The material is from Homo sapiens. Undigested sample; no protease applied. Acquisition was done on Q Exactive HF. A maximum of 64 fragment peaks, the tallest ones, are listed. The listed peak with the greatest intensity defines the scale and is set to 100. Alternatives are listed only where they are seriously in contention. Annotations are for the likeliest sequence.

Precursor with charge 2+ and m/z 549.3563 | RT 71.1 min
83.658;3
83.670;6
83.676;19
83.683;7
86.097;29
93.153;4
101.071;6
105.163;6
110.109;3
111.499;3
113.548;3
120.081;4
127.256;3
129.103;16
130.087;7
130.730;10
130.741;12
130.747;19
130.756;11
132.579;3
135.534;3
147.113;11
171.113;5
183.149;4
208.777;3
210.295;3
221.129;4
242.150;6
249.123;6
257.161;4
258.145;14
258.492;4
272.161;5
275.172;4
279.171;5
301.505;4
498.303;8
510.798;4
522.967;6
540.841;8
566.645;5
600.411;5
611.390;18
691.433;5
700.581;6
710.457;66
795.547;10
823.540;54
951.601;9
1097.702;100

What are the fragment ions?
mz,ion
147.113,y1
275.172,y2
600.411,y5
498.303,b4
611.390,b5
710.457,b6
823.540,b7
951.601,b8
129.103,y1-H2O
130.087,y1-NH3
257.161,y2-H2O
258.145,y2-NH3
795.547,a7
540.841,parent-NH3 2+
1097.702,parent
242.150,LQ internal
86.097,imm. L/I
101.071,imm. Q

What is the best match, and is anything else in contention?
#1 RIIDLVLQK (very high, 99%)